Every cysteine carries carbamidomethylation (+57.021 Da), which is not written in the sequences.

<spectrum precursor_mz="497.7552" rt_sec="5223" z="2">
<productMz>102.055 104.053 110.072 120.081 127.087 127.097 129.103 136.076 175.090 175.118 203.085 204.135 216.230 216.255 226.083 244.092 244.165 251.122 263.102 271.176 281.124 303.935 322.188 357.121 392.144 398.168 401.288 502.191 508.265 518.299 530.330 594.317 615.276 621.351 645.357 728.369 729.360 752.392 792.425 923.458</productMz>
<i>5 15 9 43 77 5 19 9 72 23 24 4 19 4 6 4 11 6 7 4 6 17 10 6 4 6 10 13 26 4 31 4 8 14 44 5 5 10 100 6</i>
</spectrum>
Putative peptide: AMFDEILR
How sure: secure, 99%
Modifications: none
Formula: C44H71N11O13S
Precursor error: +0.5 ppm
Protein: HCLS1-binding protein 3 (Hs1bp3, Q3TC93)
Location: 110-117
Precursor neutral mass: 993.496 Da
Peak labels: 175.118: y1 +R, 401.288: y3 +IL, 530.330: y4 +E, 645.357: y5 +D, 792.425: y6 +F, 923.458: y7 +M, 203.085: b2 +AM, 271.176: y2-NH3, 175.090: a2, 263.102: int. FD, 392.144: int. FDE, 102.055: Imm-E, 104.053: Imm-M, 120.081: Imm-F

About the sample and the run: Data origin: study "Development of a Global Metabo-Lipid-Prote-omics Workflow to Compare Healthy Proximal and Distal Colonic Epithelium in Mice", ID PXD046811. Source organism: Mus musculus. Peptides were generated by digestion with trypsin. The instrument in this experiment was Q Exactive HF-X; ions were fragmented by HCD.